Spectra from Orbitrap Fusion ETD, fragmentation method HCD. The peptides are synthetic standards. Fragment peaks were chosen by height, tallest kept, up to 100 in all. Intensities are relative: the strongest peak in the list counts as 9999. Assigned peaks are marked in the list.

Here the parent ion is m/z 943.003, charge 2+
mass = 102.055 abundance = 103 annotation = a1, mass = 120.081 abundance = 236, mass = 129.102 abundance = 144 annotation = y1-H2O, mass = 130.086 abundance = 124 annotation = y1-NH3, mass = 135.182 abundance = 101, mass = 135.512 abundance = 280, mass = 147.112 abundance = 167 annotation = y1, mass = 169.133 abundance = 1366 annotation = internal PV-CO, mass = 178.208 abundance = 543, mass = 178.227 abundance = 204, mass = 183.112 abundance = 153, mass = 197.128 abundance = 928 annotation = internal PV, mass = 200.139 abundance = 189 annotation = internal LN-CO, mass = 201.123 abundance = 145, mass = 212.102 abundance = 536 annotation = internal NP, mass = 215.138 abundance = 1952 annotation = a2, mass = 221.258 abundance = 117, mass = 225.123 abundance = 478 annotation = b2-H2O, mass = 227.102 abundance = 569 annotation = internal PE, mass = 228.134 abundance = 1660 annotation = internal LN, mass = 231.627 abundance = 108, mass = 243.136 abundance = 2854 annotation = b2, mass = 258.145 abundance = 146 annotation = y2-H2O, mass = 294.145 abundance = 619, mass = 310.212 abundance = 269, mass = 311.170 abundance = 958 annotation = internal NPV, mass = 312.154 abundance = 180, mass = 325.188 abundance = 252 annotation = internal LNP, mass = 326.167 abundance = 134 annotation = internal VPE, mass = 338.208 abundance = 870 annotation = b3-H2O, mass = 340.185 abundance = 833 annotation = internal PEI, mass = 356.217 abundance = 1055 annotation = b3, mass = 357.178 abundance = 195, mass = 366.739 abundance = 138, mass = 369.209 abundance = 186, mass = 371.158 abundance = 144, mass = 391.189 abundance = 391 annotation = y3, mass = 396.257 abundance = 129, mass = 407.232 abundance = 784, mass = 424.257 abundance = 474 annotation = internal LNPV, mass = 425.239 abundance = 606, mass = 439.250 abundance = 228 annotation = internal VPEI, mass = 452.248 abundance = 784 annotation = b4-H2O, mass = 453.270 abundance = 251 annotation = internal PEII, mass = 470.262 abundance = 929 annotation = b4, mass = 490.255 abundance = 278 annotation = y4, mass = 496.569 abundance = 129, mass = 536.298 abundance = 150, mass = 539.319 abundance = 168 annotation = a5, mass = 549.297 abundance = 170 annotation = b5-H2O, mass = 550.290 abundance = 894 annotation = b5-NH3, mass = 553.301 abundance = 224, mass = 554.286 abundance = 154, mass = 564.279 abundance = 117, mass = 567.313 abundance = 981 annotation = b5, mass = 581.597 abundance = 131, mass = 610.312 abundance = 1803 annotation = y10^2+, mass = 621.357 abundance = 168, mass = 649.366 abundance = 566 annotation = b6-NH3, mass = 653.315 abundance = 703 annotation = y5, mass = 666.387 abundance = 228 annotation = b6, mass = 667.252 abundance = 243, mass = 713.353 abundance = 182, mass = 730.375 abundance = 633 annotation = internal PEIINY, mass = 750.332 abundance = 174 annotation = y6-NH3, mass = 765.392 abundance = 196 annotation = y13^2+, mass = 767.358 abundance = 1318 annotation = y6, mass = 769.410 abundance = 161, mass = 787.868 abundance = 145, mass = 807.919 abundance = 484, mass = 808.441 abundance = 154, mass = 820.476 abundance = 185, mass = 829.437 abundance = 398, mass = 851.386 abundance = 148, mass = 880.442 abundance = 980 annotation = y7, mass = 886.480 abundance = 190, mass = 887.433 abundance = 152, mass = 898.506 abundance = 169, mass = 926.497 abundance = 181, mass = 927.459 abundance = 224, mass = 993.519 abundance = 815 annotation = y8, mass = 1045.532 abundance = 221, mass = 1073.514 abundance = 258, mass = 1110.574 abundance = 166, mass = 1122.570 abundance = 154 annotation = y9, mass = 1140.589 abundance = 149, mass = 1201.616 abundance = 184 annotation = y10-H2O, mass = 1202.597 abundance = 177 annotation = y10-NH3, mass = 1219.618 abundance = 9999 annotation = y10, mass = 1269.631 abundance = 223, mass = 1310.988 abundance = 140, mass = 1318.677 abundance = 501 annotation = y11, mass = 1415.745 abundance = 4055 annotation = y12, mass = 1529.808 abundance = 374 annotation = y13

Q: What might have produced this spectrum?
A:
- ELLNPVPEIINYVDEK (confidence 0.99)

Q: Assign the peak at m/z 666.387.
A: That's b6 at m/z 666.387, in other words the first 6 residues (ELLNPV), charge 1+.